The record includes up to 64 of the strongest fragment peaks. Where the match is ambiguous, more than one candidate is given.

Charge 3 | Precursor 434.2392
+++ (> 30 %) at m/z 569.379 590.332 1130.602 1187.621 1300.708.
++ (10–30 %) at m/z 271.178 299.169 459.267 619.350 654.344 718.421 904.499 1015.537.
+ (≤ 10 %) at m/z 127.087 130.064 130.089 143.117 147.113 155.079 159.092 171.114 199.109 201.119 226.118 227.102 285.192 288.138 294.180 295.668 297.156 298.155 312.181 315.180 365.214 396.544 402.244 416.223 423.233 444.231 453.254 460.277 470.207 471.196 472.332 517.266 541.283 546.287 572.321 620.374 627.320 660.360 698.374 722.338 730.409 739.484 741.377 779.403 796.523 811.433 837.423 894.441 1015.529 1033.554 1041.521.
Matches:
1. LGPEWKPQAFK [0.99]
Mods: none
Elemental formula: C63H93N15O15
Calculated monoisotopic mass: 1299.6976 Da
Precursor error: -1.4 ppm
Intensity explained: 57%
Bonds covered: 9 of 10
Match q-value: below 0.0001
Neutral mass: 1299.696 Da
Order not fixed by the main ion series: P7-Q8
Peaks accounted for:
ion	m/z
y1	147.11
y2	294.18
y3	365.21
y5	590.33
y5++	295.67
y6	718.42
y7	904.50
y8	1033.55
y9	1130.60
y10	1187.62
y10+++	396.54
b2	171.11
y8-H2O	1015.54
a2	143.12
precursor	1300.71
internal-PE-CO	199.11
internal-PQ	226.12
internal-PE	227.10
internal-PQA	297.16
internal-WK	315.18
imm(W)	159.09

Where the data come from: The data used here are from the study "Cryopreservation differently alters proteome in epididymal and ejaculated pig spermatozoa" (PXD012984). This one is from Sus scrofa domesticus. Conditions of this sample: material: spermatozoa. Proteolysis was carried out with trypsin. Spectrometer: TripleTOF 5600.